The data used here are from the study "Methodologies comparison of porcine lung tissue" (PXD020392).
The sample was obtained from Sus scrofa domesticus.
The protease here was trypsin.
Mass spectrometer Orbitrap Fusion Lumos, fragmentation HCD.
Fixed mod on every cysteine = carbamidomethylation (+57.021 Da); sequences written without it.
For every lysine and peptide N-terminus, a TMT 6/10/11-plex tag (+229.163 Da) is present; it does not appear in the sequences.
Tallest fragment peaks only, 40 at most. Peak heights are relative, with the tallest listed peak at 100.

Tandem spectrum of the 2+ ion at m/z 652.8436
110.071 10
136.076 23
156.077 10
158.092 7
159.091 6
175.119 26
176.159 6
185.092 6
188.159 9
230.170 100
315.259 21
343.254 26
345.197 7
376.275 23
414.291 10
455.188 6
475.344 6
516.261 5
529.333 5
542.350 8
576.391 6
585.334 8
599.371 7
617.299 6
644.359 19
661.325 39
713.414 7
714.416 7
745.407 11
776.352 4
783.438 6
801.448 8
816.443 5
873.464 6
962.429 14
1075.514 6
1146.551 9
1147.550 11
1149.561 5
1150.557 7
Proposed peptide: IWDTAGQER (confidence 0.80); alternatively LWDTAGQER (confidence 0.20)
The sequence fits with Ile and with Leu.
Explained peaks (first sequence): y1-NH3 = 158.09, imm(W) = 159.09, y1 = 175.12, whole tag = 230.17, a1 = 315.26, b1 = 343.25, b2 = 529.33, b3 = 644.36, y6 = 661.33, b4 = 745.41, y7 = 776.35, b5 = 816.44, b6 = 873.46, y8 = 962.43